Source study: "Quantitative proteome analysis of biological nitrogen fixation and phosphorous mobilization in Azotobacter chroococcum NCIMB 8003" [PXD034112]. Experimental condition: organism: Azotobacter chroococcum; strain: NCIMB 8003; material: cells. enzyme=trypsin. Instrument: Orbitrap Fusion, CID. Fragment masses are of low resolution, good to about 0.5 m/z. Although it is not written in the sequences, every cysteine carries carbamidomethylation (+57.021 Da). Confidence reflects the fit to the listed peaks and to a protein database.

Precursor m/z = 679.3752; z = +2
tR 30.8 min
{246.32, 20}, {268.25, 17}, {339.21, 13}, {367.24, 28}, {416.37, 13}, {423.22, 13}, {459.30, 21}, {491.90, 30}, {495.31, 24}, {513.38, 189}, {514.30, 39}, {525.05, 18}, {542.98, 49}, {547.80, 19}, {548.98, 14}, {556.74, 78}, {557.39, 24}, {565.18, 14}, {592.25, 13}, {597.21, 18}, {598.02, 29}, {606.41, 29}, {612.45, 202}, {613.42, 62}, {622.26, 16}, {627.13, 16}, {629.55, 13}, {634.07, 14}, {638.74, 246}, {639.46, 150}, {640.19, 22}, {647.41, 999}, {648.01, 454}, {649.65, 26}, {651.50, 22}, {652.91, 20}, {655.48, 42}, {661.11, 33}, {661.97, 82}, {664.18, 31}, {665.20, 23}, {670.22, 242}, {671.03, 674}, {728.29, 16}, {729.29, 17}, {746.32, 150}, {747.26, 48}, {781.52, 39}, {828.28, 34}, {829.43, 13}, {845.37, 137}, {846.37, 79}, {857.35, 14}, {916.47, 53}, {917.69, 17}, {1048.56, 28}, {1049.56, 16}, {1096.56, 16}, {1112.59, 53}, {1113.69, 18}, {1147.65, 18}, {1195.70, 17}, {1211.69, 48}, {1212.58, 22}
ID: QAAM(+15.99)RGDVPGLVK (confidence 90%)
Formula: C57H100N18O18S; Mass error: +12.9 ppm; Share of listed intensity explained: 24%; Bond coverage: 3 of 12; Precursor neutral mass: 1356.736 Da
Interpreted peaks: y(5)-H2O+ (495.31), y(5)+ (513.38), y(5)+ iso1 (514.30), b(5)-NH3+ (557.39), y(6)+ (612.45), precursor-H2O++ (670.22), b(7)+ (746.32), b(7)+ iso1 (747.26), b(8)+ (845.37), b(8)+ iso1 (846.37), b(11)+ (1112.59), b(11)+ iso1 (1113.69)